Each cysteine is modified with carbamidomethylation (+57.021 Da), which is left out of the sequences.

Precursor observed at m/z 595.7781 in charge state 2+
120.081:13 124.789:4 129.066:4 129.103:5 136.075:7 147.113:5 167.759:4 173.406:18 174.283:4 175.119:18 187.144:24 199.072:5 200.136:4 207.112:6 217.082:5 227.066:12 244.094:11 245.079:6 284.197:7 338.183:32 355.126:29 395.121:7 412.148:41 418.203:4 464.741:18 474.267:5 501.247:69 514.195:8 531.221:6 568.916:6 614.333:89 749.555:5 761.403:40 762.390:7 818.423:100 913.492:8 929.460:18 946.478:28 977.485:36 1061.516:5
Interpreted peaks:
| m/z | ion |
|---|---|
| 120.081 | immonium F |
| 136.075 | immonium Y |
| 175.119 | y1+ |
| 217.082 | a2+ |
| 227.066 | b2-H2O+ |
| 244.094 | internal DQ |
| 245.079 | b2+ |
| 338.183 | y2+ |
| 355.126 | b3-H2O+ |
| 412.148 | b4-H2O+ |
| 501.247 | y3+ |
| 614.333 | y4+ |
| 761.403 | y5+ |
| 818.423 | y6+ |
| 929.460 | y7-NH3+ |
| 946.478 | y7+ |
| 1061.516 | y8+ |
Putative IDs:
- EDQGFLYYR (99%)
Mods: none; Formula: C55H75N13O17; Calculated mass: 1189.5404 Da; Bonds covered: 8 of 8; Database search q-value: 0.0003; Taxon: Ferrimicrobium acidiphilum; Cleavage: one end was not made by the enzyme; Order taken from the database: none

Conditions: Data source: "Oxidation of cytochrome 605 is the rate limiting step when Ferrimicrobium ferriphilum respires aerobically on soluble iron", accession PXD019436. The material is from Ferrimicrobium acidiphilum DSM 19497. Sample conditions: strain: DSM 19497; material: cells. The peptides come from proteins digested with trypsin. Spectra were acquired by HCD fragmentation; the instrument was Orbitrap Fusion.